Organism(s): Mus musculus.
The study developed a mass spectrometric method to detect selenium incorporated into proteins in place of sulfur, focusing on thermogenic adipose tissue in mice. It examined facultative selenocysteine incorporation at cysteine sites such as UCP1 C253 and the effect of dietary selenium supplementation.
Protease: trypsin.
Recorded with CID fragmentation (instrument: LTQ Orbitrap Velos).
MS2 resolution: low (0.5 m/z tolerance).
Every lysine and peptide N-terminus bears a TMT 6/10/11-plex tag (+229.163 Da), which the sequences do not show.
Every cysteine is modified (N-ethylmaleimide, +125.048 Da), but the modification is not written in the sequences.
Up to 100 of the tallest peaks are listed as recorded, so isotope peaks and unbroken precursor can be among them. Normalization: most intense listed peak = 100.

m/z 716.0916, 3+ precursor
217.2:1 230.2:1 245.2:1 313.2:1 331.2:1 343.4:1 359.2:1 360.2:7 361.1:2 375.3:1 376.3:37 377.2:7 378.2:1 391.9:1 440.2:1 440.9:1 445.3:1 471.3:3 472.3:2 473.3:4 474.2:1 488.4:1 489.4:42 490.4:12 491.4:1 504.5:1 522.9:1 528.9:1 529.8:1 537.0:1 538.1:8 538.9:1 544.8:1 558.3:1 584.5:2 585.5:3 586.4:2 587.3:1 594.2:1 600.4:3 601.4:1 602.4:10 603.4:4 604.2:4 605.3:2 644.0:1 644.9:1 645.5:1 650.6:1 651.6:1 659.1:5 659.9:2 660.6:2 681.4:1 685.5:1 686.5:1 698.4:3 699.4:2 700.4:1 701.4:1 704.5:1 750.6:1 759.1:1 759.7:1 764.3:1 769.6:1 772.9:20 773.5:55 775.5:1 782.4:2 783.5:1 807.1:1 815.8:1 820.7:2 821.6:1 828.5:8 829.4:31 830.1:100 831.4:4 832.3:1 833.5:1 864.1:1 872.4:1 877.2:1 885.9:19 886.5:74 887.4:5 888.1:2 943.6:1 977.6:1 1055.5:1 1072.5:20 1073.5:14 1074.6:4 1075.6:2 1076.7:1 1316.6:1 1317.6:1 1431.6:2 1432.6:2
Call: IEQLS(fo)PFPFDLLLK - high
Mods: formylation on S5
Share of listed intensity explained: 43%
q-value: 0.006
Precursor neutral mass: 2145.253 Da
Order not shown by the fragments: I1-Q3, L4-S5, P6-F7, P8-F9, D10-L11
Marked peaks: 376.3 is y1, 377.2 is y1 M+1, 471.3 is y2-H2O, 489.4 is y2, 490.4 is y2 M+1, 538.1 is y7^2+, 600.4 is b3, 602.4 is y3, 603.4 is y3 M+1, 659.1 is b9^2+, 698.4 is y4-NH3, 772.9 is b11^2+, 828.5 is b5, 829.4 is b12^2+, 885.9 is b13^2+, 1072.5 is b7, 1073.5 is b7 M+1